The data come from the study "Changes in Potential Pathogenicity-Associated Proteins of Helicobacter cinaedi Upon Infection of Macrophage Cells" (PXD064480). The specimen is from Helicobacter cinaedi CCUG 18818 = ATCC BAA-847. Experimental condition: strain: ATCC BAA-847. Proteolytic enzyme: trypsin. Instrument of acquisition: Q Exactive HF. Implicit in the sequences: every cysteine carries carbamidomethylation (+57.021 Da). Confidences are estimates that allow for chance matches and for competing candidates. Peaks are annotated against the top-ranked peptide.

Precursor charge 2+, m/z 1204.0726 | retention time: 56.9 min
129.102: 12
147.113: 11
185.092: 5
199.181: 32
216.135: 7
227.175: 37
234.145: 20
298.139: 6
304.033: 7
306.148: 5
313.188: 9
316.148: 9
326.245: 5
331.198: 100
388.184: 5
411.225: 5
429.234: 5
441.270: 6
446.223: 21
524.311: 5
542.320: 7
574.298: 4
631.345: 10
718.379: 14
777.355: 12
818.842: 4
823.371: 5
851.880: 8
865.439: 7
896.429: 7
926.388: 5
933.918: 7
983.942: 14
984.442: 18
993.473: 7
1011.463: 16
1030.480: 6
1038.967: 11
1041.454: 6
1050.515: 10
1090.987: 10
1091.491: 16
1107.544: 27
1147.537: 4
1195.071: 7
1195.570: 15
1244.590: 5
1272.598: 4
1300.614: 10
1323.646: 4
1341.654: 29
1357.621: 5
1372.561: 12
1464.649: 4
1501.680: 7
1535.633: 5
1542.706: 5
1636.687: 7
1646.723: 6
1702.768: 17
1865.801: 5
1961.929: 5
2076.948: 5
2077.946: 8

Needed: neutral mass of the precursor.
Applying (m/z − 1.00728) × 2 yields 2406.131 Da.

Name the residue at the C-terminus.
K = lysine.

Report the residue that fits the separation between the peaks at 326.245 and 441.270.
A difference of 115.025 is observed; it matches aspartate (D), residue mass 115.027.

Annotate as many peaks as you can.
y3 = 331.20; b2 = 227.18; a2 = 199.18; y14 = 1341.65; y12 = 1107.54; y4 = 446.22; y2 = 234.15; y20++ isotope = 984.44; y18 = 1702.77; y22++ isotope = 1091.49; prec-NH3++ = 1195.57; y7 = 718.38; y20++ = 983.94; y1-H2O = 129.10; b21++ = 1038.97; y1 = 147.11; b12 = 1300.61; y22++ = 1090.99; y6 = 631.35; y11 = 1050.52; y3-H2O = 313.19; VDT internal = 316.15; b21 isotope = 2077.95; y18++ = 851.88; y8 = 865.44; b5 = 542.32; y2-H2O = 216.14; y15 = 1501.68; prec-H2O++ = 1195.07; b21-NH3++ = 1030.48; b4 = 441.27; VDT-H2O internal = 298.14; y21++ = 1041.45; SGKD internal = 388.18; b5-H2O = 524.31; y13 = 1244.59; IVDT internal = 429.23; b21 = 2076.95; b20 = 1961.93; y19 = 1865.80; b3 = 326.25; PS internal = 185.09; b13 = 1357.62; b16 = 1542.71; y17++ = 823.37; y14-H2O = 1323.65; a12 = 1272.60; y23++ = 1147.54

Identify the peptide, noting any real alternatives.
IIVDTYGGSCPHGGGAFSGKDPSK, firm, 99%